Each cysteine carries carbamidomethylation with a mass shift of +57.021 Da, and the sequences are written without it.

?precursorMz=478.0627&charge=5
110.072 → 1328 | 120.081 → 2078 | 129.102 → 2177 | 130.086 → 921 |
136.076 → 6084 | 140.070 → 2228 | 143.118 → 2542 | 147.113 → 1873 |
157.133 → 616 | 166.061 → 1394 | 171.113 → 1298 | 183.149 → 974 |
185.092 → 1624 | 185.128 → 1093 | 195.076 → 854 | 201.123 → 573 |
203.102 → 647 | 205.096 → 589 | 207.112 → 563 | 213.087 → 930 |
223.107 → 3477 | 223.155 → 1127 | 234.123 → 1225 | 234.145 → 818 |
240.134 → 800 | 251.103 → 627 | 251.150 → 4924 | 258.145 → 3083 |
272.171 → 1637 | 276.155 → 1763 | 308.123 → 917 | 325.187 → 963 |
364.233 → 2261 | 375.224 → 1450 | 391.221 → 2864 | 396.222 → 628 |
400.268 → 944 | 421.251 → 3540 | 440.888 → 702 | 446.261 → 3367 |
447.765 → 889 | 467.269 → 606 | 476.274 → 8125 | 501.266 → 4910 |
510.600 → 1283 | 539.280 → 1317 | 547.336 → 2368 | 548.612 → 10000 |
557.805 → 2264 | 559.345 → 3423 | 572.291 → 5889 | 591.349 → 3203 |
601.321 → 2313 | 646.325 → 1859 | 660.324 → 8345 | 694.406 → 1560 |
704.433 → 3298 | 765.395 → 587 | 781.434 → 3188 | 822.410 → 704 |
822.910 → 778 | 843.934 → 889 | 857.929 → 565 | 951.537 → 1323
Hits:
- SREPLRPWCHPINAILAVEK (fairly high, 90%)
Calculated monoisotopic mass: 2385.2740 Da | Mass error: +1.3 ppm | Matched intensity: 36% | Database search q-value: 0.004 | Protein match: Lutropin subunit beta (LHB, P01229) | Location: 21-40 | Species: Homo sapiens | Neutral mass: 2385.277 Da | Cleavage: one end was not made by the enzyme | Stretches of unproven order: S1-H10, P11-I12
Marked peaks:
110.072 → 1328 H immonium | 120.081 → 2078 none | 129.102 → 2177 y1-H2O | 130.086 → 921 y1-NH3 |
136.076 → 6084 none | 140.070 → 2228 none | 143.118 → 2542 none | 147.113 → 1873 y1 |
157.133 → 616 none | 166.061 → 1394 none | 171.113 → 1298 none | 183.149 → 974 none |
185.092 → 1624 none | 185.128 → 1093 none | 195.076 → 854 none | 201.123 → 573 none |
203.102 → 647 none | 205.096 → 589 none | 207.112 → 563 none | 213.087 → 930 none |
223.107 → 3477 none | 223.155 → 1127 none | 234.123 → 1225 none | 234.145 → 818 none |
240.134 → 800 none | 251.103 → 627 none | 251.150 → 4924 none | 258.145 → 3083 y2-H2O |
272.171 → 1637 none | 276.155 → 1763 y2 | 308.123 → 917 none | 325.187 → 963 int. PIN |
364.233 → 2261 none | 375.224 → 1450 y3 | 391.221 → 2864 none | 396.222 → 628 int. PINA |
400.268 → 944 none | 421.251 → 3540 none | 440.888 → 702 none | 446.261 → 3367 y4 |
447.765 → 889 none | 467.269 → 606 none | 476.274 → 8125 none | 501.266 → 4910 none |
510.600 → 1283 b12 3+ | 539.280 → 1317 none | 547.336 → 2368 none | 548.612 → 10000 b13 3+ |
557.805 → 2264 none | 559.345 → 3423 y5 | 572.291 → 5889 b14 3+ | 591.349 → 3203 none |
601.321 → 2313 none | 646.325 → 1859 none | 660.324 → 8345 b10 2+ | 694.406 → 1560 none |
704.433 → 3298 none | 765.395 → 587 b12 2+ | 781.434 → 3188 none | 822.410 → 704 b13 2+ |
822.910 → 778 b13 2+ 13C | 843.934 → 889 none | 857.929 → 565 b14 2+ | 951.537 → 1323 none

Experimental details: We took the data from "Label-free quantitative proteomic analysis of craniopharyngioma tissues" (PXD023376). The sample was sourced from Homo sapiens. Sample details: material: tumor tissue; clinical group: adamantinomatous craniopharyngioma. Proteins were subjected to digestion with trypsin. Acquisition: HCD on Q Exactive Plus.